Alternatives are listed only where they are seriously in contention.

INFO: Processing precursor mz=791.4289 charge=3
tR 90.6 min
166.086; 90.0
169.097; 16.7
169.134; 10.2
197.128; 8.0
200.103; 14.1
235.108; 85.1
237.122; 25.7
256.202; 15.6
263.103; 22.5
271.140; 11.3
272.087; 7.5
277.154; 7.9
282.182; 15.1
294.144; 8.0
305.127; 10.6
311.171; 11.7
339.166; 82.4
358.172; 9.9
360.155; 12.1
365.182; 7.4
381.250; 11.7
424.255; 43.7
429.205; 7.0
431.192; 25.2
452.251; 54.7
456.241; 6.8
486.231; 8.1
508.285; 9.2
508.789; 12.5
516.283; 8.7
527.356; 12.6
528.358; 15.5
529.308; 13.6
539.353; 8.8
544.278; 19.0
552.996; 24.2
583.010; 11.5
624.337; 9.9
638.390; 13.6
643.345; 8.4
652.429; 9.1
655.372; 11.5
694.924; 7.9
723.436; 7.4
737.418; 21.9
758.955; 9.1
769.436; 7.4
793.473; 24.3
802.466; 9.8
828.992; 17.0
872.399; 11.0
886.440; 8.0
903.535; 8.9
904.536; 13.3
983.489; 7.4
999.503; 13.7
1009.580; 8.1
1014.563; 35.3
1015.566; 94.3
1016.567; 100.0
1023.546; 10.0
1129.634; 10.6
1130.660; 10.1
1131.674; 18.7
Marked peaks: y1 = 166.09; a2 = 235.11; y2 = 237.12; b4 = 431.19; b2 = 263.10; b5 = 544.28; PAI internal = 282.18; AAG internal = 200.10; b9 = 999.50; b3 = 360.16; PAIV internal = 381.25; AAAG internal = 271.14; PAIVNE internal = 624.34; a5 = 516.28; b6 = 643.35; b8 = 886.44; y3 = 294.14; y4 = 365.18; b14^2 = 769.44
Candidate peptides:
1) DFPAIVNEIKPSILIGASAAAGAF - very likely
Modifications: none
Monoisotopic mass: 2371.2787 Da
Bond coverage: 12 of 23
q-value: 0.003
Protein's organism: Psylliodes chrysocephalus
Observed mass: 2371.265 Da
Residues the ladder does not order: D1-F2, N7-E8, K10-L14, I15-A20

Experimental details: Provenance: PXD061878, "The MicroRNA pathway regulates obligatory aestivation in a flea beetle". The sample was taken from Psylliodes chrysocephalus. Experimental condition: material: whole body, adult females (pool of 4). Digestion protease: trypsin. Spectra were recorded on Q Exactive using HCD fragmentation.